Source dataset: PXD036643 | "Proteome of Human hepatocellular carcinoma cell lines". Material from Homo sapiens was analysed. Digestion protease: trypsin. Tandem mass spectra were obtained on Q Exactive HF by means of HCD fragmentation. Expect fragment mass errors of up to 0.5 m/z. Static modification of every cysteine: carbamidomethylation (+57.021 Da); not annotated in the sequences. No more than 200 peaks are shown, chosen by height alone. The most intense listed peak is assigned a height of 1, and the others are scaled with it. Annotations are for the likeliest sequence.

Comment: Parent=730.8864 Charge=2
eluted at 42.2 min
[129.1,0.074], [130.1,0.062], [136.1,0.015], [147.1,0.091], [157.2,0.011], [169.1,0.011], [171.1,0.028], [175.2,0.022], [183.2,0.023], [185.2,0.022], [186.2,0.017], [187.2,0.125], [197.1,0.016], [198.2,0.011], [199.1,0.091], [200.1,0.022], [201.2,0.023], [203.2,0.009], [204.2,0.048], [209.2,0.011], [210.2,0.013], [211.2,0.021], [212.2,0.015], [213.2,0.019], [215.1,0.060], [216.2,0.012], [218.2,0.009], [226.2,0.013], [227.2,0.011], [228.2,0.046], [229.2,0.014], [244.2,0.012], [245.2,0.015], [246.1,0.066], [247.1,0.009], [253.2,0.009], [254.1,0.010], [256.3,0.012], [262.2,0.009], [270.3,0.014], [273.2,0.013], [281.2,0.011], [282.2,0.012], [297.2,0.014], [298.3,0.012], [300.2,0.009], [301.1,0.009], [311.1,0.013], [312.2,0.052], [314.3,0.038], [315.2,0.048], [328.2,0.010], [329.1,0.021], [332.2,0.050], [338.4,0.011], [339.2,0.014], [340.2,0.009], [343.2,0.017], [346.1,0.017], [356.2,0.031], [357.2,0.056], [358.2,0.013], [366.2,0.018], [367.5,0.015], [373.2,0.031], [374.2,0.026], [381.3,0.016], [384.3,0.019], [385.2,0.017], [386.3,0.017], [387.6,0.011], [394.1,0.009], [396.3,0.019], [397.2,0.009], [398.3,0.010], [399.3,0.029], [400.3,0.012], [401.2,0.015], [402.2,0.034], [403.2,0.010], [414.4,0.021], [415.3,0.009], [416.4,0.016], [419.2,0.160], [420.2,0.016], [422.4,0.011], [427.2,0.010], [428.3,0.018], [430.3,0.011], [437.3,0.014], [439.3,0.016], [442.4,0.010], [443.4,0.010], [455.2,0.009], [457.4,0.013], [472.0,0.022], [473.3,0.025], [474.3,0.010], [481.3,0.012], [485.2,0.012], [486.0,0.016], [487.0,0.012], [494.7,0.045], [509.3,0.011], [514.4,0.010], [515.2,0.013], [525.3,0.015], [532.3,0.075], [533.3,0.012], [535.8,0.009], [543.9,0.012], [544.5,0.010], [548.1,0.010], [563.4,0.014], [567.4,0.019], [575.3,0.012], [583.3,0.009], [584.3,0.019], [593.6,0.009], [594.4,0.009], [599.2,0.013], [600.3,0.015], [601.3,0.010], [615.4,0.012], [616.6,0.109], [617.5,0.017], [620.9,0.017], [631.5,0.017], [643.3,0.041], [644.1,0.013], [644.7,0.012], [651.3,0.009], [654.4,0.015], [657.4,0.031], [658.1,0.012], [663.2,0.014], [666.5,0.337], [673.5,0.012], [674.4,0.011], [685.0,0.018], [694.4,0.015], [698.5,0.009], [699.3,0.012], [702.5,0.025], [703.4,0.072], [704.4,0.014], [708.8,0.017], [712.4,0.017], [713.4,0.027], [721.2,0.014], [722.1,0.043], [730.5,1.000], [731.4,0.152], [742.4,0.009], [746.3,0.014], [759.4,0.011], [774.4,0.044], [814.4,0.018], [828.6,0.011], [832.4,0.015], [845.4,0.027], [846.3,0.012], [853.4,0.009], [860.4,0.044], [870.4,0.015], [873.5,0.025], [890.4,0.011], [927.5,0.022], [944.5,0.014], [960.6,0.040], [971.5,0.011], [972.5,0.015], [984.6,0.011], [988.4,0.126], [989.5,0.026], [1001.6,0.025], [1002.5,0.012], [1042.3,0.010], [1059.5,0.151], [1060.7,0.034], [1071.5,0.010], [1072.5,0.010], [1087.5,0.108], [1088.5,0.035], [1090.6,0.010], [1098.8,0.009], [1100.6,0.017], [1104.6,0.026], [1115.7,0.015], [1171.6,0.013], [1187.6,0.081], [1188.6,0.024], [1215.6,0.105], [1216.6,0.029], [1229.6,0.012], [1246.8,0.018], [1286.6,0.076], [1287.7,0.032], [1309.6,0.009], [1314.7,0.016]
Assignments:
m/z 129.1: y(1)-H2O
m/z 147.1: y(1)
m/z 187.2: a(2)
m/z 197.1: b(2)-H2O
m/z 215.1: b(2)
m/z 228.2: y(2)-H2O
m/z 246.1: y(2)
m/z 328.2: b(3)-H2O
m/z 346.1: b(3)
m/z 356.2: y(3)-H2O
m/z 473.3: y(4)
m/z 474.3: y(4) 13C
m/z 494.7: b(8)^2
m/z 713.4: b(6)
m/z 722.1: prec-H2O^2
m/z 845.4: y(7)
m/z 846.3: y(7) 13C
m/z 860.4: b(7)
m/z 988.4: b(8)
m/z 989.5: b(8) 13C
m/z 1001.6: y(8)
m/z 1002.5: y(8) 13C
m/z 1059.5: a(9)
m/z 1087.5: b(9)
m/z 1088.5: b(9) 13C
m/z 1187.6: a(10)
m/z 1215.6: b(10)
m/z 1216.6: b(10) 13C
m/z 1286.6: a(11)
m/z 1314.7: b(11)
Candidate: DVMNRPFQVQVK
Est. probability: 99%
Formula: C64H105N19O18S | Monoisotopic mass: 1459.7606 Da | Explained intensity: 25% | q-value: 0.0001 | Protein: Bile acid-CoA:amino acid N-acyltransferase (BAAT, Q14032) | Position in protein: 95-106 | Neutral mass: 1459.758 Da | Residues the ladder does not order: D1-V2